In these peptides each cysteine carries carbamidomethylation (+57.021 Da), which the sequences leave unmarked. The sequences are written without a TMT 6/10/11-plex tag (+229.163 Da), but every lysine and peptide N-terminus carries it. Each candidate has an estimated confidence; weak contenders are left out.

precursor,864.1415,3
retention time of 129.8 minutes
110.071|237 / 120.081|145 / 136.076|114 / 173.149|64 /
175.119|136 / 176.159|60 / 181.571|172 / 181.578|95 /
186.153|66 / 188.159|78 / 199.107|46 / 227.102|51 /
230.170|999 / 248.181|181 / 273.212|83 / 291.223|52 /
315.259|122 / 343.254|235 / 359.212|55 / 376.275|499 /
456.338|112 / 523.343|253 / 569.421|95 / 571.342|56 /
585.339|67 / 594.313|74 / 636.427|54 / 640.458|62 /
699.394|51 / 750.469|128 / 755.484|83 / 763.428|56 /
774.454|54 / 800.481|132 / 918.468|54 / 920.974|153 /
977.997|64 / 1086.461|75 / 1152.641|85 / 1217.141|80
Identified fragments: {"y1+ +K": 376.275, "y2+ +F": 523.343, "y3+ +I": 636.427, "y4+ +N": 750.469, "y13++": 918.468, "b1+ +L": 343.254, "b2+ +I": 456.338, "b3+ +L": 569.421, "b4+ +A": 640.458, "b5+ +D": 755.484, "b8++ +REE": 585.339, "b10++ +VE": 699.394, "b11++ +Q": 763.428, "b14++ +EAD": 920.974, "b15++ +N": 977.997, "b8-NH3+": 1152.641, "a1+": 315.259, "imm F": 120.081, "whole tag": 230.170}
Candidate peptides:
1. LILADREEVEQEADNIFK, 99%
Precursor mass error: -1.1 ppm
Protein's organism: Mus musculus
Observed mass: 2589.403 Da
Residues whose order the peaks leave open: R6-E8, V9-E10, E12-D14

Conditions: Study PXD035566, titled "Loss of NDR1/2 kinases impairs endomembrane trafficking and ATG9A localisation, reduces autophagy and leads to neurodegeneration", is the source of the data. Sample source (organism): Mus musculus. Sample details: strain: C57BL/6J background; material: hippocampus; time: postnatal day 20; extract: total proteome (phospho-enrichment flow-through), high-pH reversed-phase fraction; tmt mix: 5 control and 5 Ndr1/2 double knockout hippocampi; fraction: high-pH fraction 4. Protease for the digest: trypsin. Spectra were recorded on Orbitrap Eclipse using HCD fragmentation.